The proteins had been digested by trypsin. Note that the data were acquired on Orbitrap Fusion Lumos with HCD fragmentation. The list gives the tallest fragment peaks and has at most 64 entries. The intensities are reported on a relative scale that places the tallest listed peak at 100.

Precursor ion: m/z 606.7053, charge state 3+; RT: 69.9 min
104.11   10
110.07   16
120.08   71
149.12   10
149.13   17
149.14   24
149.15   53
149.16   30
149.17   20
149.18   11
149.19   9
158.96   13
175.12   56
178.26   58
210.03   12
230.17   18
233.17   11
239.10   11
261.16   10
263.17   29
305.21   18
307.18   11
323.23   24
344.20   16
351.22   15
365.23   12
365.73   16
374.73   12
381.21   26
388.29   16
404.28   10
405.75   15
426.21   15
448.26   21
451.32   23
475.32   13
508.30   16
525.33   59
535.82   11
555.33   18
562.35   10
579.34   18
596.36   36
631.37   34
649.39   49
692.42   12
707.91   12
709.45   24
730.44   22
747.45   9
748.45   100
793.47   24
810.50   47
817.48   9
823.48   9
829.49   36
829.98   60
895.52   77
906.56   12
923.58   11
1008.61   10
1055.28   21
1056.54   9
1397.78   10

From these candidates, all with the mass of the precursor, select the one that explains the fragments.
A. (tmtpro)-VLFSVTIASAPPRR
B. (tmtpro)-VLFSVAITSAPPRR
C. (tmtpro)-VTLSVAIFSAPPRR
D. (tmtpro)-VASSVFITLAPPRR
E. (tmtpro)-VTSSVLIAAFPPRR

Best fit: D
The matched b and y ions number 6 for A, 6 for B, 6 for C, 17 for D and 5 for E.

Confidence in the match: 99%
Fragment matches:
  175.12 y_1
  525.33 y_4
  263.17 y_4 2+
  596.36 y_5
  709.45 y_6
  810.50 y_7
  405.75 y_7 2+
  923.58 y_8
  535.82 y_9 2+
  707.91 y_13 2+
  404.28 b_1
  475.32 b_2
  562.35 b_3
  649.39 b_4
  748.45 b_5
  895.52 b_6
  1008.61 b_7
  508.30 y_4-NH3
  579.34 y_5-NH3
  692.42 y_6-NH3
  793.47 y_7-NH3
  906.56 y_8-NH3
  1397.78 y_13-NH3
  631.37 b_4-H2O
  730.44 b_5-H2O
  233.17 internal FI-CO
  261.16 internal FI
  351.22 internal PPR
  120.08 imm F
  305.21 whole tag